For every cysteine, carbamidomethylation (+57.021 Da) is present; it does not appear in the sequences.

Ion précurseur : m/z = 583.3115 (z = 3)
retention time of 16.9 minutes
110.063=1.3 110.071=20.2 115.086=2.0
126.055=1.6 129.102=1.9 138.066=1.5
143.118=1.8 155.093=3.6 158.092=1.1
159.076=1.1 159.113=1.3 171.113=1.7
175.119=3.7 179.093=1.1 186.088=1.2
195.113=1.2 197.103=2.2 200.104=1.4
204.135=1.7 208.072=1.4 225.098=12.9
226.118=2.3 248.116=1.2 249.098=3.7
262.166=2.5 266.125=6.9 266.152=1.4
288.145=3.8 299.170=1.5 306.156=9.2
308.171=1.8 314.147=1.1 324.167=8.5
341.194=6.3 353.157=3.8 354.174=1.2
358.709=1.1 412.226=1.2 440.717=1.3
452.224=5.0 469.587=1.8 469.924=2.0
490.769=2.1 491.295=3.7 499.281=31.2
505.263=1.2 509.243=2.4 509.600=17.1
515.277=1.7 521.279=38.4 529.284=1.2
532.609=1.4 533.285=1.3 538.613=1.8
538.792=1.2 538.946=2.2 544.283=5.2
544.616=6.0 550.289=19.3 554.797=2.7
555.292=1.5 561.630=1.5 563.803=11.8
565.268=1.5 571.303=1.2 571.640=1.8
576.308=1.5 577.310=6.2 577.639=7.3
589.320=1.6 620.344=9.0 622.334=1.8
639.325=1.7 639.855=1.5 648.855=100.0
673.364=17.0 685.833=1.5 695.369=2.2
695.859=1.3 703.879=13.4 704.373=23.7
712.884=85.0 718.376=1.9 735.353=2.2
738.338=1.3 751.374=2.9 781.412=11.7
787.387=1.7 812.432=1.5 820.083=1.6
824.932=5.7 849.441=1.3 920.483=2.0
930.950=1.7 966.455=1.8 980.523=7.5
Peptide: VSHQGIEPARPAGVSSR
Conf.: near certain, 99%
Close rivals: none found
Chemical formula: C73H122N26O24
Calculated mass: 1746.9125 Da
Precursor mass error: +0.1 ppm
Explained intensity: 80%
Bonds covered: 10 of 16
Neutral mass: 1746.913 Da
Order not shown by the fragments: P8-R10, A12-S16
Fragment annotation: 110.07 = immonium H; 143.12 = internal GI-CO; 158.09 = y1-NH3; 159.11 = a2; 171.11 = internal GI; 175.12 = y1; 186.09 = internal QG; 197.10 = internal SH-CO; 225.10 = internal SH; 226.12 = internal PAG; 266.13 = internal HQ; 299.17 = internal QGI; 306.16 = b3-H2O; 324.17 = b3; 353.16 = internal SHQ; 452.22 = b4; 490.77 = y10-NH3^2; 499.28 = y10^2; 509.24 = b5; 521.28 = y15^3; 529.28 = b10-H2O^2; 550.29 = y16^3; 554.80 = y11-H2O^2; 555.29 = y11-NH3^2; 563.80 = y11^2; 576.31 = y6; 577.31 = precursor-H2O^3; 577.64 = precursor-NH3^3; 620.34 = y12^2; 622.33 = b6; 639.86 = y13-H2O^2; 648.86 = y13^2; 673.36 = y7; 703.88 = y14-H2O^2; 704.37 = y14-NH3^2; 712.88 = y14^2; 751.37 = b7; 781.41 = y15^2; 812.43 = y8-NH3; 824.93 = y16^2; 980.52 = y10-NH3

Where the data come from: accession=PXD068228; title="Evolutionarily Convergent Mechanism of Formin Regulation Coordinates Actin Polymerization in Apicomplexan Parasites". The origin of the sample is Toxoplasma gondii ME49. The sample: strain: ME49; extract: in-gel tryptic digest. The digest was prepared with trypsin. Instrument of acquisition: Orbitrap Eclipse.